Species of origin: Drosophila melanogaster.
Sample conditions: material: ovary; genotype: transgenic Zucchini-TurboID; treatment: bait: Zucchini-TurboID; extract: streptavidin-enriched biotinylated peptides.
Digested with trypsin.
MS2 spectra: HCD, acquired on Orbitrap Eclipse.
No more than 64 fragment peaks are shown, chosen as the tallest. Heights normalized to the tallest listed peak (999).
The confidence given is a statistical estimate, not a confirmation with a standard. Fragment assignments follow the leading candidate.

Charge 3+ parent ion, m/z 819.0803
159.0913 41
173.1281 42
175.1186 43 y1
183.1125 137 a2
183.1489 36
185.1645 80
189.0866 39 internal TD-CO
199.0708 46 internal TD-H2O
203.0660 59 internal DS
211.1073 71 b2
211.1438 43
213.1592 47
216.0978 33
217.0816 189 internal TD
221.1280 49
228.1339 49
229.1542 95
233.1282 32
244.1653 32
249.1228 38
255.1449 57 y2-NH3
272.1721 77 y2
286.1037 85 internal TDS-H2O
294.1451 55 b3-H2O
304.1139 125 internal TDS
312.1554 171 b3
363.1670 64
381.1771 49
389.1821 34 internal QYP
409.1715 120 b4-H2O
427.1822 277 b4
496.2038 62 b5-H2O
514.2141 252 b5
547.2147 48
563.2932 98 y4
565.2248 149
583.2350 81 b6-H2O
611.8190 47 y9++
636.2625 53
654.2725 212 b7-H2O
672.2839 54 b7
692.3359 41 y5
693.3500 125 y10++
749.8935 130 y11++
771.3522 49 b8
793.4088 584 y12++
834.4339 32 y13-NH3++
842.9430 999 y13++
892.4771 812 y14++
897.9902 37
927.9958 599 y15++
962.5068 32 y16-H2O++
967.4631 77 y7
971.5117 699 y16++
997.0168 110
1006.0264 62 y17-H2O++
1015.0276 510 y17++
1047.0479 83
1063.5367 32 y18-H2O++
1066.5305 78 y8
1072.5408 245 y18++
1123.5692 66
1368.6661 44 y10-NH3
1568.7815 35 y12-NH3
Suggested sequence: [-17.0265]-QVTDSSAVVSIYRVFQEQYPR - 99%
Modifications: cyclisation to pyroglutamate on the N-terminus; Chemical formula: C110H167N29O35; Calculated mass: 2454.2179 Da; Precursor error: +0.5 ppm; Explained intensity: 86%; Bond coverage: 17 of 20; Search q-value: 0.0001; Protein match: N(Alpha)-acetyltransferase 15/16, isoform A (Naa15-16, Q9VWI2); Neutral mass: 2454.219 Da